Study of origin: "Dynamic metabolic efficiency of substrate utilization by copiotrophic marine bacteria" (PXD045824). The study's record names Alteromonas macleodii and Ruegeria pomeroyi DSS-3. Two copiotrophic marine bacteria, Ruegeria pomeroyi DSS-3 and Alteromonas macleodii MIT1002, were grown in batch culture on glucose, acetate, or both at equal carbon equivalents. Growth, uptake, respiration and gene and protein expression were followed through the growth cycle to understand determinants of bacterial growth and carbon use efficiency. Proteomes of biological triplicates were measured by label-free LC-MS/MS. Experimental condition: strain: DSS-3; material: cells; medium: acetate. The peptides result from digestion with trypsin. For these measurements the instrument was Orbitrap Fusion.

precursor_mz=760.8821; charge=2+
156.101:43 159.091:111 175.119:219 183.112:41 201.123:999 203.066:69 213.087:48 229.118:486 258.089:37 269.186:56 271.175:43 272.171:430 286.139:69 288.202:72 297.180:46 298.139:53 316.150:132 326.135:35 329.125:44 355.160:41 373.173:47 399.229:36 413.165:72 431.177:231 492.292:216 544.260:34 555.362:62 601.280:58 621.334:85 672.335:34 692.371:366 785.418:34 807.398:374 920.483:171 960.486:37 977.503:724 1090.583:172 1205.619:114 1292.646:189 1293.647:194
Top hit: DISDLGLDAEGFLR
ID confidence: secure
Mods: none
Theoretical neutral mass: 1519.7518 Da
Bond coverage: 11 of 13
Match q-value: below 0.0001
Organism: Ruegeria pomeroyi
Residues whose order the peaks leave open: D1-I2, G11-F12
Assignments: [(175.119, "y1"), (201.123, "a2"), (203.066, "internal-SD"), (229.118, "b2"), (271.175, "y2-NH3"), (286.139, "internal-DLG"), (288.202, "y2"), (298.139, "b3-H2O"), (316.150, "b3"), (373.173, "internal-SDLG"), (413.165, "b4-H2O"), (431.177, "b4"), (492.292, "y4"), (544.260, "b5"), (601.280, "b6"), (621.334, "y5"), (692.371, "y6"), (807.398, "y7"), (920.483, "y8"), (960.486, "y9-NH3"), (977.503, "y9"), (1090.583, "y10"), (1205.619, "y11"), (1292.646, "y12"), (1293.647, "y12 isotope")]